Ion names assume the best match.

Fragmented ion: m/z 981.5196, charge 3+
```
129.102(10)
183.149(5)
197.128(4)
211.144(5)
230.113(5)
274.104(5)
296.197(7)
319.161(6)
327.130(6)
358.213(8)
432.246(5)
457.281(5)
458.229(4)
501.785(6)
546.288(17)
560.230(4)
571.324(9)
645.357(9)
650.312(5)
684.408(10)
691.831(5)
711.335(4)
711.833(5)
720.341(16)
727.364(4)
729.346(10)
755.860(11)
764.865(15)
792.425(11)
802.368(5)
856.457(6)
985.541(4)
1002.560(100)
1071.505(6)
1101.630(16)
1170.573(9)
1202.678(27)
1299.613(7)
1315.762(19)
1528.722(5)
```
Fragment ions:
1002.560	y9
1202.678	y11
1315.762	y12
546.288	y5
1101.630	y10
720.341	b16-H2O++
764.865	b17++
792.425	y7
755.860	b17-H2O++
684.408	internal PLFVNI
129.102	y1-H2O
729.346	b16++
1170.573	b13
645.357	y6
571.324	internal PLFVN
358.213	internal PLF
1299.613	b14
319.161	y3
501.785	y9++
1071.505	b12
327.130	b4-H2O
1528.722	b17
457.281	internal VPLF
211.144	internal PL
691.831	b15-H2O++
432.246	y4
650.312	b14++
274.104	b3
802.368	b9
230.113	internal TGA
183.149	internal PL-CO
985.541	y9-NH3
197.128	internal VP
560.230	b7
Assignment: GDTASGANKPATVETGAVITVPLFVNIGDK
Probability: 0.99
Other contenders: -
Chemical formula: C129H212N34O44 | Monoisotopic mass: 2941.5397 Da | Mass error: -0.9 ppm | Explained intensity: 93% | Backbone bonds with an ion: 17 of 29 | Observed mass: 2941.537 Da | Residues whose order the peaks leave open: G1-T3, A4-A7, N8-K9, P10-T12, T15-G16, P22-L23, G28-K30

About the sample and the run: Digestion protease: trypsin. Fragmentation by HCD; spectra measured on Orbitrap Exploris 480.